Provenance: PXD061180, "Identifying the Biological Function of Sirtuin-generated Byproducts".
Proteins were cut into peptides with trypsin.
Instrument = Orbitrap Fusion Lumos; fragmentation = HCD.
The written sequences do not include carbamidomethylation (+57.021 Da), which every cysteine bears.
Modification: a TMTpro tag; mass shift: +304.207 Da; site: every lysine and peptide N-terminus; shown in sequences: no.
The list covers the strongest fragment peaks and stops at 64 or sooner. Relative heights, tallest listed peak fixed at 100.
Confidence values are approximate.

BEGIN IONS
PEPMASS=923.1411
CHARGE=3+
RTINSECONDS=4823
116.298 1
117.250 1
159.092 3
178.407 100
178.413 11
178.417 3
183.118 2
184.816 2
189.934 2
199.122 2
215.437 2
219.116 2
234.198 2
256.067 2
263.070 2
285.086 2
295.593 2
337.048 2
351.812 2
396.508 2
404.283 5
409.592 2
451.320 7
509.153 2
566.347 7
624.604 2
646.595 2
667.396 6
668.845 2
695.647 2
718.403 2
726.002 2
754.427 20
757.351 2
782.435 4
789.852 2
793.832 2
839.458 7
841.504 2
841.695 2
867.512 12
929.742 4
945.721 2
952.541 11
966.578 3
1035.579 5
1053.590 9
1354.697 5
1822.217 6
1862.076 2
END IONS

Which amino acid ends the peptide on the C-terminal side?
Lysine, written K.

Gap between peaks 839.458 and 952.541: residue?
The step is 113.083; leucine or isoleucine (L/I) has residue mass 113.084 and matches it.

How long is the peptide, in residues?
Residue count: 20.

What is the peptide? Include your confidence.
VGSSFGLTWDANDM(+15.99)VISTDK (0.98)

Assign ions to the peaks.
754.427	y4
867.512	y5
952.541	b7
1053.590	b8
451.320	y1
839.458	b6
566.347	y2
667.396	y3
1035.579	b8-H2O
1354.697	b10
404.283	b1
782.435	b5
966.578	y6
159.092	Imm-W

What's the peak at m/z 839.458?
Peak m/z 839.458 -> b6: the first 6 residues (VGSSFG), charge 1+.